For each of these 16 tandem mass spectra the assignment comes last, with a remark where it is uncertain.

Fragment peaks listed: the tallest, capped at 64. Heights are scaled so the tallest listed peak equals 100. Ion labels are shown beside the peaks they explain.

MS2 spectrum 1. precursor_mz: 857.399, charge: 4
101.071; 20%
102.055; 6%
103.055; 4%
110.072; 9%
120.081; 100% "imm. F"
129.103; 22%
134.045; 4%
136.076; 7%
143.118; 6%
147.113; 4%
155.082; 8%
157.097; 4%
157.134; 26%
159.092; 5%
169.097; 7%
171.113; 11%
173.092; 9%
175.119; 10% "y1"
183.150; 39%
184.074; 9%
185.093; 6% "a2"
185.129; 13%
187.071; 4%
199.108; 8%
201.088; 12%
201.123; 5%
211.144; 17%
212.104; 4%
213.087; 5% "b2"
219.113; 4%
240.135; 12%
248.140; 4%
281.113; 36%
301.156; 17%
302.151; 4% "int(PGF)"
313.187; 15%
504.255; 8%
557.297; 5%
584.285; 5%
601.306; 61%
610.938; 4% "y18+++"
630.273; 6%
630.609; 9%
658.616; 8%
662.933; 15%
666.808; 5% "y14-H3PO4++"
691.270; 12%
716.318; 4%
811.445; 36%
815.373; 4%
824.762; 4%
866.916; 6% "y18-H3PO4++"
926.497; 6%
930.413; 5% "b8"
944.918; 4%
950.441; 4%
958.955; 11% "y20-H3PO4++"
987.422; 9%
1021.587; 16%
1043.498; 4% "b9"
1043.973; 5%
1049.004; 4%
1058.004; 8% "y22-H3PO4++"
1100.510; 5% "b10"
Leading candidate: DPNFPDMLLGLPTPSPGFVGASMGRPSSS[Phospho]GSNR via the M+1 peak (20%); or DPNFPDMLLGLPTPSPGFVGASMGRPSS[Phospho]SGSNR via the M+1 peak (20%); or DPNFPDMLLGLPTPSPGFVGASMGRPSSSGS[Phospho]NR via the M+1 peak (15%); or DPNFPDMLLGLPTPSPGFVGASMGRPS[Phospho]SSGSNR via the M+1 peak (10%)
Same sequence; the site is what is uncertain.
Observed mass: 3425.567 Da (M+1 peak)

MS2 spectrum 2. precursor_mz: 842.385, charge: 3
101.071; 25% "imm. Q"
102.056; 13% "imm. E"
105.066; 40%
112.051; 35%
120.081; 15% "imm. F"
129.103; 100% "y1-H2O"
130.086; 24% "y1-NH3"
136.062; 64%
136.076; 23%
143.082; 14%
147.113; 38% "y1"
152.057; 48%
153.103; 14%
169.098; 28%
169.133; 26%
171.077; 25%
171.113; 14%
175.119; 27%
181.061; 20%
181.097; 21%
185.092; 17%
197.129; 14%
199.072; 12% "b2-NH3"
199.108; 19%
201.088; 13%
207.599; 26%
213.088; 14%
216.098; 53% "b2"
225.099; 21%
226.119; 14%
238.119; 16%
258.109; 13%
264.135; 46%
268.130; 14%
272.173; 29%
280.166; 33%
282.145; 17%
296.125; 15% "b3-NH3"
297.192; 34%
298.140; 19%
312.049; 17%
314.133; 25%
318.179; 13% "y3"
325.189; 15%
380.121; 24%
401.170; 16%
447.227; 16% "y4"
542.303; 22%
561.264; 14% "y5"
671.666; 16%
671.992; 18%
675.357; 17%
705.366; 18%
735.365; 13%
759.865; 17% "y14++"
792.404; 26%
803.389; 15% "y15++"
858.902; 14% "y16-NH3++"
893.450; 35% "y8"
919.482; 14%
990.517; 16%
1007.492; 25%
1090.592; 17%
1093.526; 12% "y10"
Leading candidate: SQPTT[Phospho]PVQSPAEQAEGFKNEGNK via the M+1 peak (50%); or SQPTTPVQS[Phospho]PAEQAEGFKNEGNK via the M+1 peak (25%); or SQPT[Phospho]TPVQSPAEQAEGFKNEGNK via the M+1 peak (15%)
Same sequence; the site is what is uncertain.
Observed mass: 2524.133 Da (M+1 peak)

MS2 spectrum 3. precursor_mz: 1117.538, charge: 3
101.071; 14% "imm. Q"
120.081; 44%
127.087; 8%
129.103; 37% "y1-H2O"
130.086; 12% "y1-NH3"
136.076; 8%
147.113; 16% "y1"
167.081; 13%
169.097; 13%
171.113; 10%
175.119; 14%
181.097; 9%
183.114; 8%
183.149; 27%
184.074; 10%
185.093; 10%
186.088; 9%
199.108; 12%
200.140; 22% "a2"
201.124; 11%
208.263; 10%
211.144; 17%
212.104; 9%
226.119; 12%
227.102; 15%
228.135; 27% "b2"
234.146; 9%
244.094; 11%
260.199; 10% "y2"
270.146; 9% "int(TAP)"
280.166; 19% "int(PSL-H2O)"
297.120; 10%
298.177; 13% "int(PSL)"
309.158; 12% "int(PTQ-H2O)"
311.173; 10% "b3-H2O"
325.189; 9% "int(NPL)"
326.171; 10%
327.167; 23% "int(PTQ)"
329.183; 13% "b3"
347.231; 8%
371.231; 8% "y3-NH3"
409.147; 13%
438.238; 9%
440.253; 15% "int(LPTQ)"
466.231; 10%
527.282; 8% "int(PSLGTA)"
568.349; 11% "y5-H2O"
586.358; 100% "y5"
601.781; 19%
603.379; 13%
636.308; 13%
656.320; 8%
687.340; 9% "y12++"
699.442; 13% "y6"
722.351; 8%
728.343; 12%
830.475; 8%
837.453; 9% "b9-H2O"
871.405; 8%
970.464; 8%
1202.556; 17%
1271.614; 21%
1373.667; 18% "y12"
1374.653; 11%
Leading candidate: NITPSLGTAPIM[Oxidation]SGQNPLS[Phospho]PTDDDMLPTQLK via the M+2 peak (40%); or NITPS[Phospho]LGTAPIM[Oxidation]SGQNPLSPTDDDMLPTQLK via the M+2 peak (15%); or NITPSLGT[Phospho]APIM[Oxidation]SGQNPLSPTDDDMLPTQLK via the M+2 peak (15%); or NIT[Phospho]PSLGTAPIM[Oxidation]SGQNPLSPTDDDMLPTQLK via the M+2 peak (10%)
Same sequence; the site is what is uncertain.
Observed mass: 3349.592 Da (M+2 peak)

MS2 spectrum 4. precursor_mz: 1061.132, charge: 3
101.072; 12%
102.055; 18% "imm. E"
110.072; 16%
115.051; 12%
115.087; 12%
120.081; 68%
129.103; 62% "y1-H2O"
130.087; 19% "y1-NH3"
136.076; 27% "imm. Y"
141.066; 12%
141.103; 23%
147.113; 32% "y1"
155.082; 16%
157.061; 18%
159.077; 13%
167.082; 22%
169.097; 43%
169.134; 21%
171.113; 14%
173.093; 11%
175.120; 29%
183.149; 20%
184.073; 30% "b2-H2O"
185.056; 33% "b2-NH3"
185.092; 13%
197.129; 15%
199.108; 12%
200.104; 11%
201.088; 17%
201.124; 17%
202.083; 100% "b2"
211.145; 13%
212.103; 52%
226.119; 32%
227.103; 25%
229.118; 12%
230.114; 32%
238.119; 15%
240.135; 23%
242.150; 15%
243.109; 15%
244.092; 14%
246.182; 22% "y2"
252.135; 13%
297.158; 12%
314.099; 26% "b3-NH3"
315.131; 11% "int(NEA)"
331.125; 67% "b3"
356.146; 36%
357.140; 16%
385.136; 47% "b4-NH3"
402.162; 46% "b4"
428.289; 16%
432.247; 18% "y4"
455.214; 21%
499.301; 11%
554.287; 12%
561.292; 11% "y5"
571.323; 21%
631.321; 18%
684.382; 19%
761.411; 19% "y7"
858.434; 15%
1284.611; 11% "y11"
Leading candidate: SNEAIDYEDMLERENSS[Phospho]IKDSIEGEVK via the M+1 peak (30%); or SNEAIDYEDMLERENSSIKDS[Phospho]IEGEVK via the M+1 peak (25%); or SNEAIDYEDMLEREN[Deamidated]SS[Phospho]IKDSIEGEVK (15%); or SNEAIDYEDMLERENS[Phospho]SIKDSIEGEVK via the M+1 peak (15%)
Observed mass: 3180.374 Da (M+1 peak)

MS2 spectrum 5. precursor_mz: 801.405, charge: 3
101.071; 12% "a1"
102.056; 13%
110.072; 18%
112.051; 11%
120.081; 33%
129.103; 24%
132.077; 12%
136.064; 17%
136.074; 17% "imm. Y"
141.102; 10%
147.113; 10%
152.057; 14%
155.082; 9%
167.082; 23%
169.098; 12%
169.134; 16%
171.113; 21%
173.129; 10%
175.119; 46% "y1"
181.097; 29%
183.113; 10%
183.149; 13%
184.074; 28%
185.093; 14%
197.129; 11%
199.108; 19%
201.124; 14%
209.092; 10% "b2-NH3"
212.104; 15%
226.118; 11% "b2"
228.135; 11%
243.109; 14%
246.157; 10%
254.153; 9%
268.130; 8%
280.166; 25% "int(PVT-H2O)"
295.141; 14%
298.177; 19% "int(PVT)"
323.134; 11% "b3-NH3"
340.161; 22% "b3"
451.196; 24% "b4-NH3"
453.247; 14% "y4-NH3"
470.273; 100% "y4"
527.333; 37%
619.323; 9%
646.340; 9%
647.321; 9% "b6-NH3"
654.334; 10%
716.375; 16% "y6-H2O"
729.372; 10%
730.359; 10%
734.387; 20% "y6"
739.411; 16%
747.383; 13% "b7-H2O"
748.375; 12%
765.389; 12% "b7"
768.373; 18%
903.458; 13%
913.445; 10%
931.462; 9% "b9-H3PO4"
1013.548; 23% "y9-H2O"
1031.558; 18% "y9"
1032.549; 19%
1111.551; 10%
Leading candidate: QPNQPVTPS[Phospho]LLNPTVYTPPTR via the M+2 peak (65%); or QPNQPVTPSLLNPT[Phospho]VYTPPTR via the M+2 peak (10%); or QPNQPVT[Phospho]PSLLNPTVYTPPTR via the M+2 peak (10%)
Same sequence; the site is what is uncertain.
Observed mass: 2401.193 Da (M+2 peak)

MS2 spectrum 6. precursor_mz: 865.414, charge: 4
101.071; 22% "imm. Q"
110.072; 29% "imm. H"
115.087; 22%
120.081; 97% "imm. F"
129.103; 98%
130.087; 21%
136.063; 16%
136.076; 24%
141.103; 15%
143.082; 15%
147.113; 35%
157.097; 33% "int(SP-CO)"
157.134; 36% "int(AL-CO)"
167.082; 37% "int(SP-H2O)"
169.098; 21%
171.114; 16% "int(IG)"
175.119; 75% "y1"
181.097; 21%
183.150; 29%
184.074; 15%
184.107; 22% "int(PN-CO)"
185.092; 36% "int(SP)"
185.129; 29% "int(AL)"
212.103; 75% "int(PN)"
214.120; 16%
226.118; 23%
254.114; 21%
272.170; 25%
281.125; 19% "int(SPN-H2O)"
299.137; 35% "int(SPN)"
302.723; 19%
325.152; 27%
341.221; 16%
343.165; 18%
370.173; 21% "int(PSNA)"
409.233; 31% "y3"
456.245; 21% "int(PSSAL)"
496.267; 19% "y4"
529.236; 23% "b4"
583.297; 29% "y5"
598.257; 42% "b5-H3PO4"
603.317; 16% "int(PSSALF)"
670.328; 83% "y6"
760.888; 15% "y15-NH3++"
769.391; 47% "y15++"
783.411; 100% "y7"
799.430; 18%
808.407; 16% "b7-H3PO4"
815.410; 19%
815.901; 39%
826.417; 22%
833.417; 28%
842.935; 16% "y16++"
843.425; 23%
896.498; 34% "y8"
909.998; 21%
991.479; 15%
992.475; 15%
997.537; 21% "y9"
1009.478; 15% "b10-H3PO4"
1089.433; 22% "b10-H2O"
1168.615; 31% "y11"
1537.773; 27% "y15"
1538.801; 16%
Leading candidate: ERQDS[Phospho]PIGGSPNPSSALFPSNAGNTILSSSPHR via the M+1 peak (65%); or ERQDSPIGGS[Phospho]PNPSSALFPSNAGNTILSSSPHR via the M+1 peak (25%)
Same sequence; the site is what is uncertain.
Observed mass: 3457.627 Da (M+1 peak)

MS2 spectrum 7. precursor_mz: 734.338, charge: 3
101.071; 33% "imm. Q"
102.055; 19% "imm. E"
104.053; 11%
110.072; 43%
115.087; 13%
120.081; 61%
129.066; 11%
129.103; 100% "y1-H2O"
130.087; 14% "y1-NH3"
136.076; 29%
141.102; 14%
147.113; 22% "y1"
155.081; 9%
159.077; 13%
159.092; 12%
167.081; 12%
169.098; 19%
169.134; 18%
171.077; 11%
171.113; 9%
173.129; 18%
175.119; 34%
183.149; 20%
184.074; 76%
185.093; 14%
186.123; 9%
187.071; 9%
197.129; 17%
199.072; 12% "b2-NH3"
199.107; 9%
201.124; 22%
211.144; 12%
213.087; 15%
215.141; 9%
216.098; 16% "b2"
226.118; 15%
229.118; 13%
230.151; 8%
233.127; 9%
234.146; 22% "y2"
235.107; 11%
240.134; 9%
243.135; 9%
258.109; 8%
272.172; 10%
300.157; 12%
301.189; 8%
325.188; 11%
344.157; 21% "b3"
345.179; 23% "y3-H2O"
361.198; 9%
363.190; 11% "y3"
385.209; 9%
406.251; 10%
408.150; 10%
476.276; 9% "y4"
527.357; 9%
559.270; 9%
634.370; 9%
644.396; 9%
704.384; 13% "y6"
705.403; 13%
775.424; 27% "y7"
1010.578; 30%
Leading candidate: TNQIEDST[Phospho]LDDLADLLESK via the M+1 peak (55%); or TNQIEDS[Phospho]TLDDLADLLESK via the M+1 peak (35%)
Same sequence; the site is what is uncertain.
Observed mass: 2199.992 Da (M+1 peak)

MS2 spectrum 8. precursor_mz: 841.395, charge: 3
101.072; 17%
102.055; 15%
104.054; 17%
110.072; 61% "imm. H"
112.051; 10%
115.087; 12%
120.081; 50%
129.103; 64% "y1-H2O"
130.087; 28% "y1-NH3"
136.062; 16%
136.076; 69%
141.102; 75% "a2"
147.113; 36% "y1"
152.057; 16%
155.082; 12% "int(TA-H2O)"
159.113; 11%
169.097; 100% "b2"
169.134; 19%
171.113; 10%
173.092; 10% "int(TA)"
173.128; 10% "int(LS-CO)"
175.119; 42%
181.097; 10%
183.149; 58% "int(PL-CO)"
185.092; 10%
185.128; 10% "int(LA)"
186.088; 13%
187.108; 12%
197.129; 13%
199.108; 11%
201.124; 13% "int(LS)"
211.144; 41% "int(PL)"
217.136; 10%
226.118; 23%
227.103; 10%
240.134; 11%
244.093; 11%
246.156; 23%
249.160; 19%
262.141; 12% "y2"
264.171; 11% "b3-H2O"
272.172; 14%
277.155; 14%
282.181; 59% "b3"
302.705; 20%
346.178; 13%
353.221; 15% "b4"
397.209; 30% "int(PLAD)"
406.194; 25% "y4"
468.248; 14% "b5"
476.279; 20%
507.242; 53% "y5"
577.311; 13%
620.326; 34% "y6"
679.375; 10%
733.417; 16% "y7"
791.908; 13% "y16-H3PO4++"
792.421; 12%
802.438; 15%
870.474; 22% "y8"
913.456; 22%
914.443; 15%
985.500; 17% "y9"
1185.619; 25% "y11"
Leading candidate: APLADTASN[Deamidated]GGS[Phospho]TLSLDHLITGSDK (70%); or APLADTASNGGS[Phospho]TLSLDHLITGSDK via the M+1 peak (10%); or APLADTASNGGST[Phospho]LSLDHLITGSDK via the M+1 peak (10%)
Observed mass: 2521.163 Da

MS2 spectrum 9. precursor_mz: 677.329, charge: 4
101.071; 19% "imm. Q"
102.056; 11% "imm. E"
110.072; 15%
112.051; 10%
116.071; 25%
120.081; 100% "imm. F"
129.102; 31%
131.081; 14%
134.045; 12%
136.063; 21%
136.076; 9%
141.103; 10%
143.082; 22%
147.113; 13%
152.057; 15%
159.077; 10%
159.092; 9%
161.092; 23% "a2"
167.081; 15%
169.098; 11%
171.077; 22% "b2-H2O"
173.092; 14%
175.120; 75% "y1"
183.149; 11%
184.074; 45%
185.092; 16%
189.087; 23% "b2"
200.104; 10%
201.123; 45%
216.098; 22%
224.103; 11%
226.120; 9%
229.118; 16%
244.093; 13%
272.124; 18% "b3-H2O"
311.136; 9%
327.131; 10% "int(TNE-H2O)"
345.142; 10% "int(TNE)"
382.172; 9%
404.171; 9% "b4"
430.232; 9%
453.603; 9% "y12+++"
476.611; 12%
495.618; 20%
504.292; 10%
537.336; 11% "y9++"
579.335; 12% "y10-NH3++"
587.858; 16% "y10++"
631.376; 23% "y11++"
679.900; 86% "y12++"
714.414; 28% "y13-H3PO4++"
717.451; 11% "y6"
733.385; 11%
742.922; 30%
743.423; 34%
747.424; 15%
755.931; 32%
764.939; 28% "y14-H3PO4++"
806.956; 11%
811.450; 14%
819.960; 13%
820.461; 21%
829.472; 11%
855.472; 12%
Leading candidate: STTNESGTTAQTS[Phospho]PSTSLRPGFLKR via the M+2 peak (85%)
Modified residues: phosphorylation on S13 | Elemental formula: C109H183N34O44P | Observed mass: 2705.287 Da (M+2 peak)

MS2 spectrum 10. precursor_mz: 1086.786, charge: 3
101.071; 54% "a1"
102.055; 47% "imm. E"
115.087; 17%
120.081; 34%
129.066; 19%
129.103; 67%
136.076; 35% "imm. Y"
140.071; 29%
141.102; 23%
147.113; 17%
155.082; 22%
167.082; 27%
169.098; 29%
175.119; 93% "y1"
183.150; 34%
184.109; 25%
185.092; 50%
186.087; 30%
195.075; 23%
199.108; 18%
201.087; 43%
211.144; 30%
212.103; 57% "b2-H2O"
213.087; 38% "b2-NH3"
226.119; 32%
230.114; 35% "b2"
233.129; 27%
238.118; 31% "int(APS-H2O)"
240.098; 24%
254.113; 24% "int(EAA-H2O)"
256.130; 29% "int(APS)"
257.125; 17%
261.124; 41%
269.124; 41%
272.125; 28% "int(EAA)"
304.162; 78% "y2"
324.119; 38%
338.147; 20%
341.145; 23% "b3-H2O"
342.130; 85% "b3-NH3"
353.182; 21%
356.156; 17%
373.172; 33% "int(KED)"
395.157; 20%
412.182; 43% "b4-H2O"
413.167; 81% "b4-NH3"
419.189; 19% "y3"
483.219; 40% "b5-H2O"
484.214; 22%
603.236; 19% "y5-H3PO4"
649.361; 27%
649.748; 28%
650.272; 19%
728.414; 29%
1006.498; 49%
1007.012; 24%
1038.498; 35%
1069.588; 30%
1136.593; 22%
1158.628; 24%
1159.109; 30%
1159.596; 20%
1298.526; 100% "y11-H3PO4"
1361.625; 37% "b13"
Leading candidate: QTEAAPSALEAYEQKEDPPAWEDS[Phospho]DDER via the M+1 peak (90%)
Modified residues: phosphorylation on S24 | Elemental formula: C134H198N35O58P | Observed mass: 3257.336 Da (M+1 peak)

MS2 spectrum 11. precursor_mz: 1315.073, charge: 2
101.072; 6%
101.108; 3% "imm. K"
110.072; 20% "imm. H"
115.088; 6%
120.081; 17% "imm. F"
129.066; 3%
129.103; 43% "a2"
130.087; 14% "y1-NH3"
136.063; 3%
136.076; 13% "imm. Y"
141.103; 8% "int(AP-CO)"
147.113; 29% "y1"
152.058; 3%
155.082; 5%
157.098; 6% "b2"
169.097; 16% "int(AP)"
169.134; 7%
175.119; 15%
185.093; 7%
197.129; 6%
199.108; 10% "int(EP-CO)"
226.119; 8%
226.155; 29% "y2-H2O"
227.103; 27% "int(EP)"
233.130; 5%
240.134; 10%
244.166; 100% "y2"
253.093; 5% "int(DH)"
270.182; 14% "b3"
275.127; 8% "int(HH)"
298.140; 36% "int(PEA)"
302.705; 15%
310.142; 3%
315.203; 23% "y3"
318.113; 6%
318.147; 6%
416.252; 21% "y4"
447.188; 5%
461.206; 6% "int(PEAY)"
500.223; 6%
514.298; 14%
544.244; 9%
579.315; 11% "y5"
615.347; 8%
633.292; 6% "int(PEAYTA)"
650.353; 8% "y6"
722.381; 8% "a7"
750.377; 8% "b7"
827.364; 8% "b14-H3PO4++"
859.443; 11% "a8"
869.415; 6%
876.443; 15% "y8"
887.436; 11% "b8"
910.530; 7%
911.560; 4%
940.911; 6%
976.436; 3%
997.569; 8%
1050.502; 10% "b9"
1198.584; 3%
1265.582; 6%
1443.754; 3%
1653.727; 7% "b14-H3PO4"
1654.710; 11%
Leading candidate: GVLLDDHHYFS[Phospho]EEEPEAYTAPK via the M+2 peak (99%)
Modified residues: phosphorylation on S11 | Elemental formula: C115H164N27O42P | Observed mass: 2628.131 Da (M+2 peak)

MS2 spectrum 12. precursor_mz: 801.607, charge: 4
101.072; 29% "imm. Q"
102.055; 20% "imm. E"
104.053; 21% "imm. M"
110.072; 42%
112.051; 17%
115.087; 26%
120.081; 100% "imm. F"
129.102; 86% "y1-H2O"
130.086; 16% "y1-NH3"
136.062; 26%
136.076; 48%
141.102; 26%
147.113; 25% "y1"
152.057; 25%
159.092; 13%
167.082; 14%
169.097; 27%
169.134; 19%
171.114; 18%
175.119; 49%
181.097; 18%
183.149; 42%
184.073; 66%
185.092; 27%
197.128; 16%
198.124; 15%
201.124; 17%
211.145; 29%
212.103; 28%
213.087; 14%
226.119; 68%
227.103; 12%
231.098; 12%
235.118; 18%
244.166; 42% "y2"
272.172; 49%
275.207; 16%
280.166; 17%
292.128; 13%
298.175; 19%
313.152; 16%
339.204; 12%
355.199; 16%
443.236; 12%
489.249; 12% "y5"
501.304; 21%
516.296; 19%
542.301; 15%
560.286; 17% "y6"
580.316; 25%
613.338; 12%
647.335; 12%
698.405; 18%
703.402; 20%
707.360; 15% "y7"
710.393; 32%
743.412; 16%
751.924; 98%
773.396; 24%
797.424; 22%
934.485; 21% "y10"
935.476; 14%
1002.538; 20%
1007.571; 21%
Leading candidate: S[Phospho]DSDVADRNQGGSTGMEAAPQLGGLFAGGMPK via the M+2 peak (35%); or SDS[Phospho]DVADRNQGGSTGMEAAPQLGGLFAGGMPK via the M+2 peak (15%)
Same sequence; the site is what is uncertain.
Observed mass: 3202.399 Da (M+2 peak)

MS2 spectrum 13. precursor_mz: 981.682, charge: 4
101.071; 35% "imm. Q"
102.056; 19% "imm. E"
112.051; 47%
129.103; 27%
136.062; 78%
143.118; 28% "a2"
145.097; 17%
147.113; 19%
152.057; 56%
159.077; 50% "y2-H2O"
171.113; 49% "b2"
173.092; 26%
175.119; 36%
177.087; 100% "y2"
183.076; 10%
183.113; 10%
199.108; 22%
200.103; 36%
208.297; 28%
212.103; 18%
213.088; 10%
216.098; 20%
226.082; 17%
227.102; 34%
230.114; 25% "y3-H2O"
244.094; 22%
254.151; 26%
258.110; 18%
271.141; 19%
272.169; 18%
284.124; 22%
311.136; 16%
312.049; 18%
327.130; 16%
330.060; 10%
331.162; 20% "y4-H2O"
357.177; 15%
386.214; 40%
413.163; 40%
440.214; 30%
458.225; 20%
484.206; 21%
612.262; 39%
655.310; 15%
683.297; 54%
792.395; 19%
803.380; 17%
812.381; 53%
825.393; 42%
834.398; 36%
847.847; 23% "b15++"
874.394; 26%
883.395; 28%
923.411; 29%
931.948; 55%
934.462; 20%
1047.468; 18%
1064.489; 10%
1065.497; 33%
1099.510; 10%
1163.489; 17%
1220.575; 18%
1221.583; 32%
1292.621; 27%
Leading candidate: VAIDS[Phospho]PDKTDEEANEPEGEAQAPTNGTTEQAGAAVTASA via the M+1 peak (35%); or VAIDS[Phospho]PDKTDEEANEPEGEAQAPTN[Deamidated]GTTEQAGAAVTASA (5%); or VAIDSPDKTDEEANEPEGEAQAPTNGTTEQAGAAVTAS[Phospho]A via the M+1 peak (5%)
Observed mass: 3922.699 Da (M+1 peak)

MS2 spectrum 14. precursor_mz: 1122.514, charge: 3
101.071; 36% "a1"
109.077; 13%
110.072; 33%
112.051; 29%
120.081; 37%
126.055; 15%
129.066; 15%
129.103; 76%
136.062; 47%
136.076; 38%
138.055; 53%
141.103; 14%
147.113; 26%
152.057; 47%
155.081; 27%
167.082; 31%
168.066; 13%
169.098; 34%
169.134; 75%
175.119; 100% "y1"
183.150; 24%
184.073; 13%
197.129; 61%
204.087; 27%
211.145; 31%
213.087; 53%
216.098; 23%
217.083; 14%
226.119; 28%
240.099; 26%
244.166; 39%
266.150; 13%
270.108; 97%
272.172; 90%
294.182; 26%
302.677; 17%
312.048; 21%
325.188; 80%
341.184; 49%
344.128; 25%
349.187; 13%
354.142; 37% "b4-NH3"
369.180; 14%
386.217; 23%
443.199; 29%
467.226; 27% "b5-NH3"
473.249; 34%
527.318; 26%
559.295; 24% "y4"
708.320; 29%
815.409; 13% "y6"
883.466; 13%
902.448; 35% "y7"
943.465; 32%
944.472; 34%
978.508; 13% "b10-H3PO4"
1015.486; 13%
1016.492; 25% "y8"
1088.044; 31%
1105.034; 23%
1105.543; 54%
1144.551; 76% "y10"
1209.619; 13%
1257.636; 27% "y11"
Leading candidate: QGQGLS[Phospho]NPLTPPAQM[Oxidation]GGS[Phospho]PIIGANSQQQQQR via the M+1 peak (45%); or QGQGLSNPLT[Phospho]PPAQM[Oxidation]GGS[Phospho]PIIGANSQQQQQR via the M+1 peak (35%); or QGQGLS[Phospho]NPLT[Phospho]PPAQM[Oxidation]GGSPIIGANSQQQQQR via the M+1 peak (10%)
Same sequence; the site is what is uncertain.
Observed mass: 3364.520 Da (M+1 peak)

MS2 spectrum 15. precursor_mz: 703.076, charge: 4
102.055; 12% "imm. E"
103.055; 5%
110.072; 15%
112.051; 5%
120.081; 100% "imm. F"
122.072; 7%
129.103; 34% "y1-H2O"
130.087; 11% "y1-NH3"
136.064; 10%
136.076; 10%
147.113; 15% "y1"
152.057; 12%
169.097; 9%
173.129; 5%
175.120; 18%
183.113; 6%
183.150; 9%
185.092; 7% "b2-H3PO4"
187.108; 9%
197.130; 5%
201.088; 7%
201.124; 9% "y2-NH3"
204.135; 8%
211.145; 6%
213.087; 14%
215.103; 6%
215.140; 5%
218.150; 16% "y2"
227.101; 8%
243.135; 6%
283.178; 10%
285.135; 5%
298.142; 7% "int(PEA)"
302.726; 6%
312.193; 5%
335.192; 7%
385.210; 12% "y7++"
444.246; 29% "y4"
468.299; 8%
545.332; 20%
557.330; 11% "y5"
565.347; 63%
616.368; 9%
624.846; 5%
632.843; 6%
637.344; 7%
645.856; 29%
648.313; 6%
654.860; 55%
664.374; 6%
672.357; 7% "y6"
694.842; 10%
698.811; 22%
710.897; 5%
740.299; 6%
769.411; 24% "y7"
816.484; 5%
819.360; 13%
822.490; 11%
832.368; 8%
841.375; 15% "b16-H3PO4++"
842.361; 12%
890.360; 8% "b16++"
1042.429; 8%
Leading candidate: T[Phospho]TTPGRGTARDDEPEDLFPDIPEAK via the M+1 peak (30%); or TT[Phospho]TPGRGTARDDEPEDLFPDIPEAK via the M+1 peak (30%); or TTT[Phospho]PGRGTARDDEPEDLFPDIPEAK via the M+1 peak (25%)
Same sequence; the site is what is uncertain.
Observed mass: 2808.275 Da (M+1 peak)

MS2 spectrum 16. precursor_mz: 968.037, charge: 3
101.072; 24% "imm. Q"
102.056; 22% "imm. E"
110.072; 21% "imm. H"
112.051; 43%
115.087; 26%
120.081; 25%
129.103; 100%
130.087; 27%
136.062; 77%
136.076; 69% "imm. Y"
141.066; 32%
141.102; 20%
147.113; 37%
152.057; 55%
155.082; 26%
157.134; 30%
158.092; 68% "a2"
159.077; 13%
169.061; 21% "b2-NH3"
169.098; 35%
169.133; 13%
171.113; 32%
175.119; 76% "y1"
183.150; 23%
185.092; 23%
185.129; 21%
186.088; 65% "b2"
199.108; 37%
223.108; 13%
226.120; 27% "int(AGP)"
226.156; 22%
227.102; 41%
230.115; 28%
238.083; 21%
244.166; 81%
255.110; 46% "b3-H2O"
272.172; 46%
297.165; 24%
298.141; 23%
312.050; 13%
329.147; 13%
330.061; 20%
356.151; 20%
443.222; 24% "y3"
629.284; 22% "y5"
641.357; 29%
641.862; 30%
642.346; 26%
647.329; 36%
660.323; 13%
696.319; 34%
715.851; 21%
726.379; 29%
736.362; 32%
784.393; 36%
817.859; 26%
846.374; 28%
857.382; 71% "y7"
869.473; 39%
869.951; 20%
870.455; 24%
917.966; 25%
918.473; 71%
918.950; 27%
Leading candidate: NASYDAAYSAGPVS[Phospho]GQS[Phospho]EEPMGEHMR via the M+1 peak (15%); or NASYDAAY[Phospho]SAGPVSGQS[Phospho]EEPMGEHMR via the M+1 peak (10%); or NASYDAAYS[Phospho]AGPVSGQS[Phospho]EEPMGEHMR via the M+1 peak (5%); or NASYDAAYS[Phospho]AGPVS[Phospho]GQSEEPMGEHMR via the M+1 peak (5%)
Same sequence; the site is what is uncertain.
Observed mass: 2901.089 Da (M+1 peak)

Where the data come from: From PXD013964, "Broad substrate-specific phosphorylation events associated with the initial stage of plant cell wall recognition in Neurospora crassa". Sample: Neurospora crassa. Peptides were produced with trypsin as the protease. Mass spectrometer used: Q Exactive.